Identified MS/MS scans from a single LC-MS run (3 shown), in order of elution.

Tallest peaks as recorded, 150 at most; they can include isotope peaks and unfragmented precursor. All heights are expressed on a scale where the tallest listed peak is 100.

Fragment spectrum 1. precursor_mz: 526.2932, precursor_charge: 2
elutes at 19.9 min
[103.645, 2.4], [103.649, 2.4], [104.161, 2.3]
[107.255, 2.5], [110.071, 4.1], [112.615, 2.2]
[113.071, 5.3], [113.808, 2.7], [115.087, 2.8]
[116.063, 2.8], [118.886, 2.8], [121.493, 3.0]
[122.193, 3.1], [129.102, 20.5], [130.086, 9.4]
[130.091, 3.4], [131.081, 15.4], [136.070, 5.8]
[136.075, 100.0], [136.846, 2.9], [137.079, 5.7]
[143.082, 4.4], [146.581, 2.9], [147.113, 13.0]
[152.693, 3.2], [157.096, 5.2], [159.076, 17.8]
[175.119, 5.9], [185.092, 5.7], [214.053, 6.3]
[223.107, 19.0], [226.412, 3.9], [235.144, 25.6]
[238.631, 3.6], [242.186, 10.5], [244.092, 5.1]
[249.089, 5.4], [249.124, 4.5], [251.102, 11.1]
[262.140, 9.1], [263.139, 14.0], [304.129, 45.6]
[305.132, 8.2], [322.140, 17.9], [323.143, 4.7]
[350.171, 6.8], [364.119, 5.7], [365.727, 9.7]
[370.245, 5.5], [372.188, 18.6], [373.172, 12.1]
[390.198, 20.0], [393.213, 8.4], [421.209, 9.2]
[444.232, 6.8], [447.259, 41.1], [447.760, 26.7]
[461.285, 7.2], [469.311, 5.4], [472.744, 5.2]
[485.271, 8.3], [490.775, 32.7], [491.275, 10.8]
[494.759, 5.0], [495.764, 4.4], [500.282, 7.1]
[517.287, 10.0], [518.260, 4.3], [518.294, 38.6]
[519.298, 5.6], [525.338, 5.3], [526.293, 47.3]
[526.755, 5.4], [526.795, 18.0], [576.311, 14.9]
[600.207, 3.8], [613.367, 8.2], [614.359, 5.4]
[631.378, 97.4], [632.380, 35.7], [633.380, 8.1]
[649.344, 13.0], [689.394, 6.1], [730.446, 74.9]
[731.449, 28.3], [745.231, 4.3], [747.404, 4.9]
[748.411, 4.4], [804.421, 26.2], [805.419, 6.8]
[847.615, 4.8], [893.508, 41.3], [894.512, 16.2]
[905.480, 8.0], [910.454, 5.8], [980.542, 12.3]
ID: ASYVLKQDK (confident)
Monoisotopic mass: 1050.5710 Da; Measured neutral mass: 1050.572 Da
Peaks accounted for:
| m/z | ion |
|---|---|
| 129.10 | y1-H2O+ |
| 130.09 | y1-NH3+ |
| 131.08 | a2+ |
| 136.08 | imm. Y |
| 137.08 | imm. Y isotope |
| 147.11 | y1+ |
| 159.08 | b2+ |
| 223.11 | int. SY-CO |
| 235.14 | int. YV-CO |
| 242.19 | int. LK |
| 244.09 | int. QD |
| 251.10 | int. SY |
| 262.14 | y2+ |
| 263.14 | int. YV |
| 304.13 | b3-H2O+ |
| 305.13 | b3-H2O+ isotope |
| 322.14 | b3+ |
| 323.14 | b3+ isotope |
| 350.17 | int. SYV |
| 365.73 | y6++ |
| 370.25 | int. LKQ |
| 372.19 | y3-H2O+ |
| 373.17 | y3-NH3+ |
| 390.20 | y3+ |
| 393.21 | a4+ |
| 421.21 | b4+ |
| 444.23 | b8-H2O++ |
| 447.26 | y7++ |
| 447.76 | y7++ isotope |
| 469.31 | int. VLKQ |
| 485.27 | int. LKQD |
| 490.78 | y8++ |
| 491.28 | y8++ isotope |
| 500.28 | y4-H2O+ |
| 517.29 | prec-H2O++ |
| 518.29 | y4+ |
| 519.30 | y4+ isotope |
| 526.29 | prec++ |
| 526.80 | prec++ isotope |
| 613.37 | y5-H2O+ |
| 631.38 | y5+ |
| 632.38 | y5+ isotope |
| 633.38 | y5+ 2nd isotope |
| 730.45 | y6+ |
| 731.45 | y6+ isotope |
| 893.51 | y7+ |
| 894.51 | y7+ isotope |
| 905.48 | b8+ |
| 980.54 | y8+ |

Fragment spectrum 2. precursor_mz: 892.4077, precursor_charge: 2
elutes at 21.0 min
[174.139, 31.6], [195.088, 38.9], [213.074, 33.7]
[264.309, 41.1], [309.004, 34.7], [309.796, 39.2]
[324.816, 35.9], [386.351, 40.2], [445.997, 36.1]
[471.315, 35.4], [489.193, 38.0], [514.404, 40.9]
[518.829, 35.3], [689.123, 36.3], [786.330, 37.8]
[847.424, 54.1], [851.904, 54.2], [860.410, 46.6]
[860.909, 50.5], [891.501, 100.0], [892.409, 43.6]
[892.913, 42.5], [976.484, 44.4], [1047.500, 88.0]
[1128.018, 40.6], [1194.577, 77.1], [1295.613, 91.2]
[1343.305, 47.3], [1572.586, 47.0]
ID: FM[Oxidation]GHTFAETQDEAKR (probable)
Monoisotopic mass: 1782.7995 Da; Measured neutral mass: 1782.801 Da
Peaks accounted for:
| m/z | ion |
|---|---|
| 489.19 | b4+ |
| 847.42 | y7+ |
| 860.41 | prec-CH4SO++ |
| 860.91 | prec-CH4SO++ isotope |
| 892.41 | prec++ |
| 892.91 | prec++ isotope |
| 976.48 | y8+ |
| 1047.50 | y9+ |
| 1194.58 | y10+ |
| 1295.61 | y11+ |

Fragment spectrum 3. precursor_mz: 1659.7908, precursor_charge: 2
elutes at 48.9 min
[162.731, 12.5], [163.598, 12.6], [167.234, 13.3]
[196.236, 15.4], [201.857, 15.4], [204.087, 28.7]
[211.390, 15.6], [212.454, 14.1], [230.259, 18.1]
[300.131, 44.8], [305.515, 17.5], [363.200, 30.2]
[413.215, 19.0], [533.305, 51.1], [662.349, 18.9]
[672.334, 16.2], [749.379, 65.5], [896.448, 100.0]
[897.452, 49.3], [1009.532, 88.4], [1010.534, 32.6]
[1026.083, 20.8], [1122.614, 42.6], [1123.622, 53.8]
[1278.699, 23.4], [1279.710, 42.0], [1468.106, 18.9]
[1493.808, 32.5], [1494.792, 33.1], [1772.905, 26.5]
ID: NGQLLEEDEDYELNYNTGVIIFSEGITSR (probable)
Monoisotopic mass: 3317.5576 Da; Measured neutral mass: 3317.567 Da
Peaks accounted for:
| m/z | ion |
|---|---|
| 300.13 | b3+ |
| 363.20 | y3+ |
| 413.22 | b4+ |
| 533.31 | y5+ |
| 662.35 | y6+ |
| 749.38 | y7+ |
| 896.45 | y8+ |
| 897.45 | y8+ isotope |
| 1009.53 | y9+ |
| 1010.53 | y9+ isotope |
| 1122.61 | y10+ |
| 1123.62 | y10+ isotope |
| 1278.70 | y12+ |
| 1493.81 | y14+ |

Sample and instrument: Material from Flavobacterium johnsoniae UW101 was analysed. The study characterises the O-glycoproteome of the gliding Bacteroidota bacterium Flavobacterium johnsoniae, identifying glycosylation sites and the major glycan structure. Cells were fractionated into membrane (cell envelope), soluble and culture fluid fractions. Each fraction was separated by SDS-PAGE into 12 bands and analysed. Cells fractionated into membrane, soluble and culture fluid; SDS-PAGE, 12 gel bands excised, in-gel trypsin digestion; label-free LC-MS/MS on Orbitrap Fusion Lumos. Sample conditions: strain: UW101; extract: SDS-PAGE gel bands, trypsin digest. The peptides result from digestion with trypsin. Measurements were performed with Orbitrap Fusion Lumos as the instrument.